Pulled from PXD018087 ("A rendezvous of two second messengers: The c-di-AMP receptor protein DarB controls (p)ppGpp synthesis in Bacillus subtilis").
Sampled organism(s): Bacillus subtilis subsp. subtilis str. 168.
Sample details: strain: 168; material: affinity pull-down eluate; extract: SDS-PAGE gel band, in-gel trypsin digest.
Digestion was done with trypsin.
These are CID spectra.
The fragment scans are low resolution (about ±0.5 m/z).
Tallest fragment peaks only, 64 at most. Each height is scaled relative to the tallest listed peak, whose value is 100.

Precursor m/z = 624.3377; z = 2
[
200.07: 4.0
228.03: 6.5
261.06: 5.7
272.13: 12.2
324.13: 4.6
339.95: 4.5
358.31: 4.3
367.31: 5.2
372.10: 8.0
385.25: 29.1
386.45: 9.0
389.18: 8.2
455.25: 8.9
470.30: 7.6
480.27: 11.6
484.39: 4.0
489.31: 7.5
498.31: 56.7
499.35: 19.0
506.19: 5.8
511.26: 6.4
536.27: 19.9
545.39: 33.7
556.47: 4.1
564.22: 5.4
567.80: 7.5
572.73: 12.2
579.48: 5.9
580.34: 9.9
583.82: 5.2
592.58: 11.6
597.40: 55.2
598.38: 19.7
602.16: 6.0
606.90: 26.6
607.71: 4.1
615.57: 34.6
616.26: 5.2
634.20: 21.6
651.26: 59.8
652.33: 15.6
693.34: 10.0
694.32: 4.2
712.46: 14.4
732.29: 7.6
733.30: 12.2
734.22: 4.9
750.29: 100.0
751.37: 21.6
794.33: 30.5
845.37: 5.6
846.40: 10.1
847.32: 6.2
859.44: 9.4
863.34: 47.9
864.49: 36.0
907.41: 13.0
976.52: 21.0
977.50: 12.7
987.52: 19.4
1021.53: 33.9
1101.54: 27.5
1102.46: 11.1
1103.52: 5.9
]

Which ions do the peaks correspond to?
261.06 is y2, 389.18 is y3, 536.27 is y4, 651.26 is y5, 750.29 is y6, 863.34 is y7, 976.52 is y8, 545.39 is y9^2, 272.13 is b3, 385.25 is b4, 498.31 is b5, 597.40 is b6, 712.46 is b7, 859.44 is b8, 987.52 is b9, 1101.54 is b10, 372.10 is y3-17, 634.20 is y5-17, 732.29 is y6-18, 733.30 is y6-17, 845.37 is y7-18, 846.40 is y7-17, 367.31 is b4-18, 480.27 is b5-18, 579.48 is b6-18, 470.30 is a5, 615.57 is precursor-18^2, 499.35 is b5 M+1, 598.38 is b6 M+1, 652.33 is y5 M+1, 734.22 is y6-17 M+1, 751.37 is y6 M+1, 847.32 is y7-17 M+1, 977.50 is y8 M+1, 1102.46 is b10 M+1

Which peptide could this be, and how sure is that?
SAILLVDM[Oxidation]QNK, probability 99%

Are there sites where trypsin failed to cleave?
None.